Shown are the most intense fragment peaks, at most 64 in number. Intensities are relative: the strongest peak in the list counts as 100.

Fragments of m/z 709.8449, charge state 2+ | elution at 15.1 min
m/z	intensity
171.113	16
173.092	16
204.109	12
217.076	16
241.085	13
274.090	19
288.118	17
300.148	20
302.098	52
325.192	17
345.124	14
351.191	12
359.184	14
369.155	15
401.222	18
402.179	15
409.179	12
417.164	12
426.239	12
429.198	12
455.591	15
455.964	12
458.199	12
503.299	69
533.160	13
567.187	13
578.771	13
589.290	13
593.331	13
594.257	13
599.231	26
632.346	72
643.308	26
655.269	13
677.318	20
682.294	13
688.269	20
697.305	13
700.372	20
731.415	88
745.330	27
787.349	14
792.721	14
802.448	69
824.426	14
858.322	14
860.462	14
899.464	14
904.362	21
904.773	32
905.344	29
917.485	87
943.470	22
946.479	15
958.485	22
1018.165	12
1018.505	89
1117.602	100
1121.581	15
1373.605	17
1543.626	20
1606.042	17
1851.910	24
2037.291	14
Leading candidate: DGEVTDAVEARSLG (confidence 99%)
Modified residues: none; Chemical formula: C57H95N17O25; Precursor error: +4.8 ppm; Bonds covered: 7 of 13; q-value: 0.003; Observed mass: 1417.675 Da; Order not fixed by the main ion series: D1-E3, A10-G14
Annotation: 171.113 [y2-H2O] | 288.118 [int TDA] | 302.098 [b3] | 503.299 [y5] | 599.231 [b6-H2O] | 632.346 [y6] | 643.308 [y13-H2O²⁺] | 688.269 [b7] | 731.415 [y7] | 787.349 [b8] | 802.448 [y8] | 899.464 [y9-H2O] | 917.485 [y9] | 1018.505 [y10] | 1117.602 [y11]

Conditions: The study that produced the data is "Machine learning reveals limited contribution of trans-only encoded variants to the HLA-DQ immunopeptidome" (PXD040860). Source species: Homo sapiens. Experimental condition: run type: fraction series; strain: IHW09013; material: HLA-homozygous B lymphoblastoid cells; medium: RPMI with 15% fetal bovine serum and sodium pyruvate; extract: HLA-DQ-bound peptides (SPVL3 antibody affinity eluate); fraction: RP-HPLC fraction 18. No protease step here; the peptides were measured undigested. MS/MS acquired on TripleTOF 5600.